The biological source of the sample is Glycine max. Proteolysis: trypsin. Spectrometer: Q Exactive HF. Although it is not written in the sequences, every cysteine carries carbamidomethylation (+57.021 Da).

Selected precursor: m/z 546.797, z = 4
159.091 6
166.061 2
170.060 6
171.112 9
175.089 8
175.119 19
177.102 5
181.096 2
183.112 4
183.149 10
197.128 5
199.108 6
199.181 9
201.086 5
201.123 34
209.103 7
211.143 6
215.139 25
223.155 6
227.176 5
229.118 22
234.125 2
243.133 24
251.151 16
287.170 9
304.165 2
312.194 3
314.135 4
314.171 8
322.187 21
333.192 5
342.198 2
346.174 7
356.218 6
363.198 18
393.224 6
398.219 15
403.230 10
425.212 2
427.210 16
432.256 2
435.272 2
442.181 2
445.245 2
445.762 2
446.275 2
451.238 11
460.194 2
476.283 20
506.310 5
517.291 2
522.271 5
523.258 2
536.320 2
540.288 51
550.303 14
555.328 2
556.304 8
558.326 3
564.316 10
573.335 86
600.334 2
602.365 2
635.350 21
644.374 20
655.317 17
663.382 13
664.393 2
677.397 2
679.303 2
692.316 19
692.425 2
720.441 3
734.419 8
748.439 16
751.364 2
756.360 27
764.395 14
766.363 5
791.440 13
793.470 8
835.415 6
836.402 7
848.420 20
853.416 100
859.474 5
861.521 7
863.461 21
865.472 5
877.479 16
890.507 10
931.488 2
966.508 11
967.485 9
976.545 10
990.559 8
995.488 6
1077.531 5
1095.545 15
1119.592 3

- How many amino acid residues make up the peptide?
  It has 19 residues.

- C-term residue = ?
  Arginine (R).

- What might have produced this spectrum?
  VEIAHIAELIELPTDHVER
Confidence: 0.99

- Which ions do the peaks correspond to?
    175.119 y(1)
  403.230 y(3)
  540.288 y(4)
  655.317 y(5)
  756.360 y(6)
  853.416 y(7)
  427.210 y(7)²⁺
  966.508 y(8)
  1095.545 y(9)
  229.118 b(2)
  342.198 b(3)
  550.303 b(5)
  663.382 b(6)
  734.419 b(7)
  863.461 b(8)
  976.545 b(9)
  523.258 y(4)-NH3
  1077.531 y(9)-H2O
  201.123 a(2)
  171.112 int. PT-CO
  181.096 int. PT-H2O
  183.149 int. LP-CO
  199.108 int. PT
  199.181 int. LI-CO
  201.086 int. AE
  209.103 int. AH
  211.143 int. LP
  215.139 int. EI-CO
  227.176 int. LI
  243.133 int. EI
  312.194 int. LPT
  314.135 int. PTD
  314.171 int. EIA
  322.187 int. IAH
  356.218 int. ELI
  393.224 int. AHIA
  435.272 int. IAHI
  679.303 int. PTDHVE
Another precursor seems to contribute: LHFFM[Oxidation]VGFAPLTSR, 3+, precursor 546.95. Ions: b(2) 251.151, y(3) 363.198, b(3) 398.219, y(4) 476.283, y(5) 573.335, y(6) 644.374, y(7) 791.440